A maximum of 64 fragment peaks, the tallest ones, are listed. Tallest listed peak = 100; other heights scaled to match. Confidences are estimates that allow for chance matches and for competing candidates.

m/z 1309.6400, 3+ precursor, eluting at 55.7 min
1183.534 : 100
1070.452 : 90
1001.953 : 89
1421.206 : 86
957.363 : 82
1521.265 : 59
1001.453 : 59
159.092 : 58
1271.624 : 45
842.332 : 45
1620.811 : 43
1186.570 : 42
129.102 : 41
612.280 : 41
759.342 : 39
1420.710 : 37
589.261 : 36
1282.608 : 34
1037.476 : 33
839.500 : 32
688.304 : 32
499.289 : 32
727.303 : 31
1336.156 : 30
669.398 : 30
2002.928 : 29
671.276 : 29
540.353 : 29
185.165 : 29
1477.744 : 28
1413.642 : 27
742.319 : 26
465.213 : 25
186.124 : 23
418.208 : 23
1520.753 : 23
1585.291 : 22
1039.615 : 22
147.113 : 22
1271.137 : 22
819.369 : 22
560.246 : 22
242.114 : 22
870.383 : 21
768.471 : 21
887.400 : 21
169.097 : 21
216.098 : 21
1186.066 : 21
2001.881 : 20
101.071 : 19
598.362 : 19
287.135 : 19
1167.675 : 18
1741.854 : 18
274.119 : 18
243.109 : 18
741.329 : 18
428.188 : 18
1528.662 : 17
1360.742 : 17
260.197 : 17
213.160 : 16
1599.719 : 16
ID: ATSWNQAQSLGLEGLGKIAPGFTADMVLLDDDFNTCK (confident)
Elemental formula: C172H268N44O57S2; Calculated monoisotopic mass: 3925.8866 Da; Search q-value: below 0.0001; Source protein: N-acetylglucosamine-6-phosphate deacetylase (Amuc_0948, B2UQP5); Protein positions: 335-371; Organism: Akkermansia muciniphila; Observed mass: 3925.898 Da; Residues whose order the peaks leave open: A1-N5, S9-L10, G11-E13, G14-L15, G16-A19, P20-T23, N34-C36
Ion assignments:
1183.534 : 100 y10
1070.452 : 90 y9
1001.953 : 89 y18²⁺ iso1
1421.206 : 86 y27²⁺ iso1
957.363 : 82 y8
1521.265 : 59 y29²⁺ iso1
1001.453 : 59 y18²⁺
159.092 : 58 immonium W
1271.624 : 45 none
842.332 : 45 y7
1620.811 : 43 none
1186.570 : 42 y22²⁺ iso1
129.102 : 41 y1-H2O
612.280 : 41 y5
759.342 : 39 b7
1420.710 : 37 y27²⁺
589.261 : 36 internal-PGFTAD
1282.608 : 34 y11
1037.476 : 33 none
839.500 : 32 none
688.304 : 32 b6
499.289 : 32 none
727.303 : 31 y6
1336.156 : 30 none
669.398 : 30 none
2002.928 : 29 none
671.276 : 29 b6-NH3
540.353 : 29 none
185.165 : 29 internal-VL-CO
1477.744 : 28 none
1413.642 : 27 y12
742.319 : 26 b7-NH3
465.213 : 25 y4
186.124 : 23 internal-GK
418.208 : 23 none
1520.753 : 23 y29²⁺
1585.291 : 22 none
1039.615 : 22 none
147.113 : 22 y1
1271.137 : 22 y24²⁺
819.369 : 22 none
560.246 : 22 b5
242.114 : 22 b3-H2O
870.383 : 21 b8-NH3
768.471 : 21 none
887.400 : 21 b8
169.097 : 21 internal-AP
216.098 : 21 internal-QS
1186.066 : 21 y22²⁺
2001.881 : 20 y18
101.071 : 19 immonium Q
598.362 : 19 none
287.135 : 19 internal-AQS
1167.675 : 18 none
1741.854 : 18 none
274.119 : 18 internal-SW
243.109 : 18 internal-NQ
741.329 : 18 b7-H2O
428.188 : 18 b4-H2O
1528.662 : 17 y13
1360.742 : 17 none
260.197 : 17 none
213.160 : 16 internal-VL
1599.719 : 16 y14

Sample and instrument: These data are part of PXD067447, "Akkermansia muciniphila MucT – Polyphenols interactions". Sample origin: Akkermansia muciniphila ATCC BAA-835. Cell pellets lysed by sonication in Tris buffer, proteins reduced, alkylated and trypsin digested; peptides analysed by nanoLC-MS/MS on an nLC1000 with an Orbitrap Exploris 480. The sample: strain: MucT (ATCC BAA-835); material: cells; medium: basal medium; treatment: vehicle control; time: 21 h. Digestion of the proteins employed trypsin. Instrument and fragmentation method: Orbitrap Exploris 480, HCD.